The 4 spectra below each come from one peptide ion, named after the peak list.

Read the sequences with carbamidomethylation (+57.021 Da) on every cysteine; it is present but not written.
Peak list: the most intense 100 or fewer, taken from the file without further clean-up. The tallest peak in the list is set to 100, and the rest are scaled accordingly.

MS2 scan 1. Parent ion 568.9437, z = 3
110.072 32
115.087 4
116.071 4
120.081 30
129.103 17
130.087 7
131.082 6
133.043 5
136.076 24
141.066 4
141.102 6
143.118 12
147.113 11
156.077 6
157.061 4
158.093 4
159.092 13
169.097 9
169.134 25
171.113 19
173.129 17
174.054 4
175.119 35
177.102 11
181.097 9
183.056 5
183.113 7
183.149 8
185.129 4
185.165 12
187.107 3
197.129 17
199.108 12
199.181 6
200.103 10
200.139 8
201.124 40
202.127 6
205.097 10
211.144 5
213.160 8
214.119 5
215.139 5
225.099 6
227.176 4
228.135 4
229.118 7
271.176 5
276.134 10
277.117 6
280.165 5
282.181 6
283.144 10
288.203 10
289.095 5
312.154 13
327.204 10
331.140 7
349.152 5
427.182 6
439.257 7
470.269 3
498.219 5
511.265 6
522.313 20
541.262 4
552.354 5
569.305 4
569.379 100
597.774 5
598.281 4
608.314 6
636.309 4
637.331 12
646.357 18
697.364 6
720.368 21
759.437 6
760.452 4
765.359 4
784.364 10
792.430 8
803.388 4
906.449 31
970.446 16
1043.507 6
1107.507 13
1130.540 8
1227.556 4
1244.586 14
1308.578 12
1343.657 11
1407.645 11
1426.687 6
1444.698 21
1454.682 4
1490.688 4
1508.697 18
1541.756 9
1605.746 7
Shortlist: {"VPTVNSHWM[+15.9949]DSFIR": "99%"}
Precursor neutral mass: 1703.809 Da
Annotation: 110.072 is imm(H), 120.081 is imm(F), 158.093 is y1-NH3, 159.092 is imm(W), 169.134 is a2, 175.119 is y1, 197.129 is b2, 271.176 is y2-NH3, 280.165 is b3-H2O, 288.203 is y2, 597.774 is y9++, 598.281 is y9++ iso1, 636.309 is PTVNSH internal, 637.331 is y5, 720.368 is y6-CH4SO, 784.364 is y6, 803.388 is y13++, 906.449 is y7-CH4SO, 970.446 is y7, 1043.507 is y8-CH4SO, 1107.507 is y8, 1130.540 is y9-CH4SO, 1244.586 is y10-CH4SO, 1308.578 is y10, 1343.657 is y11-CH4SO, 1407.645 is y11, 1444.698 is y12-CH4SO, 1490.688 is y12-H2O, 1508.697 is y12, 1541.756 is y13-CH4SO, 1605.746 is y13

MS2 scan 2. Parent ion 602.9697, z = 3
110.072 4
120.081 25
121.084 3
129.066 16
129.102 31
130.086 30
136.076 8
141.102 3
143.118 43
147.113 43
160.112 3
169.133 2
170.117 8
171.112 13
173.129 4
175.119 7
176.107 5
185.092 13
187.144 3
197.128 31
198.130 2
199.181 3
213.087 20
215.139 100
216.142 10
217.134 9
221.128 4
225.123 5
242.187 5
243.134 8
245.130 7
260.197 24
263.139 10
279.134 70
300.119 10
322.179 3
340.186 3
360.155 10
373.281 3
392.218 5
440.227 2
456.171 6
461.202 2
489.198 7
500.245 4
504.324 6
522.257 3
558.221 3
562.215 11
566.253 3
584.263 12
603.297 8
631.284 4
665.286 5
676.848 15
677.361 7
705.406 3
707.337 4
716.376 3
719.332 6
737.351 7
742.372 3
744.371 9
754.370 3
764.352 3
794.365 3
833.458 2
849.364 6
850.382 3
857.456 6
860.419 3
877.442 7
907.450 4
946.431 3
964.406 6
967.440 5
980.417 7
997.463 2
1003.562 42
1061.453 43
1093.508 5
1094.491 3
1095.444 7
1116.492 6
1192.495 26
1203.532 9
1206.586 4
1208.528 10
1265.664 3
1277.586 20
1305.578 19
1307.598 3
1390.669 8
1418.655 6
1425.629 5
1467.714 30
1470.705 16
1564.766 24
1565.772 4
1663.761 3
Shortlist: {"EIPDSFDLRDDMLLK": "99%"}
Precursor neutral mass: 1805.887 Da
Annotation: 120.081 is imm(F), 121.084 is imm(F) iso1, 129.102 is y1-H2O, 130.086 is y1-NH3, 147.113 is y1, 187.144 is y3++, 215.139 is a2, 216.142 is a2 iso1, 225.123 is b2-H2O, 242.187 is y2-H2O, 243.134 is b2, 260.197 is y2, 300.119 is PDS internal, 322.179 is b3-H2O, 340.186 is b3, 373.281 is y3, 500.245 is DLRD internal, 504.324 is y4, 522.257 is y13+++, 562.215 is PDSFD internal, 676.848 is y11++, 1003.562 is y8, 1265.664 is y10, 1467.714 is y12, 1564.766 is y13, 1565.772 is y13 iso1

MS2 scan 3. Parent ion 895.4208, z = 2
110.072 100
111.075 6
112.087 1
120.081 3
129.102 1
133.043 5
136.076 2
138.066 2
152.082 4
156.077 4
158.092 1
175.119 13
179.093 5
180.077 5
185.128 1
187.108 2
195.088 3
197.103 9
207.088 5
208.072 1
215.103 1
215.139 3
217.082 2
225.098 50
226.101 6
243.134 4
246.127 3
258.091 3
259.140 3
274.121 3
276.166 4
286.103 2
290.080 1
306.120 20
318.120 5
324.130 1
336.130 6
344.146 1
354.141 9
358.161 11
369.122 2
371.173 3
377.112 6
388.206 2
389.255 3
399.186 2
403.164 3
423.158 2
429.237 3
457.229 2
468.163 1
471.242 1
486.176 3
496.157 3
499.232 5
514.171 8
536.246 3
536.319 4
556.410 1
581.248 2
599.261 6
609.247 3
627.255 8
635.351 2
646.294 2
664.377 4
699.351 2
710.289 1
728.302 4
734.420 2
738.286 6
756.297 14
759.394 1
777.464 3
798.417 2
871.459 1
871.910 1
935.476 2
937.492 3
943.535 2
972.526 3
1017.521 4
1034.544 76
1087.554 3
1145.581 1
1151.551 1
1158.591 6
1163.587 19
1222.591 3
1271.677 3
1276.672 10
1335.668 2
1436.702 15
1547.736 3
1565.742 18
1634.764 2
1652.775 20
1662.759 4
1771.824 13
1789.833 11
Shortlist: {"HSECLEPCLQFLTR": "99%"}
Precursor neutral mass: 1788.827 Da
Annotation: 110.072 is imm(H), 111.075 is imm(H) iso1, 112.087 is imm(R-NH3), 120.081 is imm(F), 133.043 is imm(C(cam)), 158.092 is y1-NH3, 175.119 is y1, 197.103 is a2, 207.088 is b2-H2O, 215.139 is LT internal, 217.082 is SE internal, 225.098 is b2, 226.101 is b2 iso1, 243.134 is LE internal, 246.127 is CL-CO internal, 258.091 is PC internal, 259.140 is y2-NH3, 274.121 is CL internal, 276.166 is y2, 290.080 is EC internal, 336.130 is b3-H2O, 354.141 is b3, 371.173 is PCL internal, 377.112 is SEC internal, 389.255 is y3, 403.164 is ECL internal, 486.176 is a4, 496.157 is b4-H2O, 499.232 is PCLQ internal, 514.171 is b4, 536.319 is y4, 599.261 is a5, 609.247 is b5-H2O, 627.255 is b5, 664.377 is y5, 728.302 is a6, 738.286 is b6-H2O, 756.297 is b6, 777.464 is y6, 937.492 is y7, 1017.521 is y8-NH3, 1034.544 is y8, 1145.581 is y9-H2O, 1163.587 is y9, 1276.672 is y10, 1436.702 is y11, 1547.736 is y12-H2O, 1565.742 is y12, 1634.764 is y13-H2O, 1652.775 is y13, 1789.833 is p

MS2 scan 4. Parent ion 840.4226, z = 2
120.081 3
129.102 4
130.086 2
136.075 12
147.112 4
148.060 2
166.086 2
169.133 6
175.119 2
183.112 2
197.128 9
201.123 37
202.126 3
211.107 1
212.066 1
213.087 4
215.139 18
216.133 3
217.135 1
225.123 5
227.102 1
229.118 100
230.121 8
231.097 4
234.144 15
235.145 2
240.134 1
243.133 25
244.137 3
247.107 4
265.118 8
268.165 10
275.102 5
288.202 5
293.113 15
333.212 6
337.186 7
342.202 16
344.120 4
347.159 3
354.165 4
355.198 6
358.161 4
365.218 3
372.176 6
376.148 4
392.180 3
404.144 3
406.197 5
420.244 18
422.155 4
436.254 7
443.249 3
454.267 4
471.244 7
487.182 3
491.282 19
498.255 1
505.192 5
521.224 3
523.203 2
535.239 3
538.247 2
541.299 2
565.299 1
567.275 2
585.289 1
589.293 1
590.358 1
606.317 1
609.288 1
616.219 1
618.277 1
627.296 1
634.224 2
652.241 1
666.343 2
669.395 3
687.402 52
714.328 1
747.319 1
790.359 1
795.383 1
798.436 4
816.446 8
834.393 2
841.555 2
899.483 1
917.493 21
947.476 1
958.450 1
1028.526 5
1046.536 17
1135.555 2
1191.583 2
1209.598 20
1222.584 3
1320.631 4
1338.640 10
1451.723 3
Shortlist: {"VEIEYETEPVASVSK": "99%"}
Precursor neutral mass: 1678.831 Da
Annotation: 129.102 is y1-H2O, 130.086 is y1-NH3, 136.075 is imm(Y), 147.112 is y1, 169.133 is PV-CO internal, 197.128 is PV internal, 201.123 is a2, 202.126 is a2 iso1, 211.107 is b2-H2O, 213.087 is ET-H2O internal, 215.139 is EI-CO internal, 216.133 is y2-H2O, 217.135 is y2-H2O iso1, 225.123 is EI-H2O internal, 227.102 is EP internal, 229.118 is b2, 230.121 is b2 iso1, 231.097 is ET internal, 234.144 is y2, 235.145 is y2 iso1, 243.133 is EI internal, 244.137 is EI internal iso1, 265.118 is EY-CO internal, 268.165 is PVA internal, 275.102 is EY-H2O internal, 293.113 is EY internal, 333.212 is y3, 342.202 is b3, 354.165 is EIE-H2O internal, 355.198 is PVAS internal, 372.176 is EIE internal, 404.144 is EYE-H2O internal, 406.197 is IEY internal, 420.244 is y4, 422.155 is EYE internal, 443.249 is a4, 454.267 is PVASV internal, 471.244 is b4, 491.282 is y5, 523.203 is EYET internal, 535.239 is EIEY internal, 541.299 is PVASVS internal, 669.395 is y7-H2O, 687.402 is y7, 798.436 is y8-H2O, 816.446 is y8, 899.483 is y9-H2O, 917.493 is y9, 1028.526 is y10-H2O, 1046.536 is y10, 1191.583 is y11-H2O, 1209.598 is y11, 1320.631 is y12-H2O, 1338.640 is y12, 1451.723 is y13

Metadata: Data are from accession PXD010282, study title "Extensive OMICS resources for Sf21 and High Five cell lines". Species in the dataset: Spodoptera frugiperda and Trichoplusia ni. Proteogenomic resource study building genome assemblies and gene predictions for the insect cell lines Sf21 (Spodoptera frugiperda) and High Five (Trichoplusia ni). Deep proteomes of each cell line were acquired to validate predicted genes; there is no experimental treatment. The proteins had been digested by trypsin. Multiply charged fragments may be listed at their singly charged m/z, since the data were charge-deconvoluted.